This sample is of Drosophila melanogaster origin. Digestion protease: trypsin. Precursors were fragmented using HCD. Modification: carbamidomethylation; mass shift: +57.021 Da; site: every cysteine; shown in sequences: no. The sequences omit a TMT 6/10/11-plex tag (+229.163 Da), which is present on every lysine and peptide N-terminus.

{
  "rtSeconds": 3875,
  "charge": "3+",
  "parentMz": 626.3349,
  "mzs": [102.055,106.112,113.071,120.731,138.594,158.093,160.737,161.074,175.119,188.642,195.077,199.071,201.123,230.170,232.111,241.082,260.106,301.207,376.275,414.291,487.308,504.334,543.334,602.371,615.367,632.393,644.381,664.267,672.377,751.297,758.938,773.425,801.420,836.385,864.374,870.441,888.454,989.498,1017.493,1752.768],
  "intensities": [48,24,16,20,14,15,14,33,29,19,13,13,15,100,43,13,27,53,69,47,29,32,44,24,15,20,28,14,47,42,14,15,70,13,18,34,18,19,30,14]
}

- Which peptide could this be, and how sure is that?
  1. ALEEESEVEQQK	99%

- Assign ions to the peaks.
  102.055 immonium E, 188.642 y1^2+, 230.170 whole tag, 301.207 b1, 376.275 y1, 414.291 b2, 487.308 y2-NH3, 504.334 y2, 543.334 b3, 615.367 y3-NH3, 632.393 y3, 644.381 a4, 672.377 b4, 773.425 a5, 801.420 b5, 870.441 b6-H2O, 888.454 b6, 989.498 a7, 1017.493 b7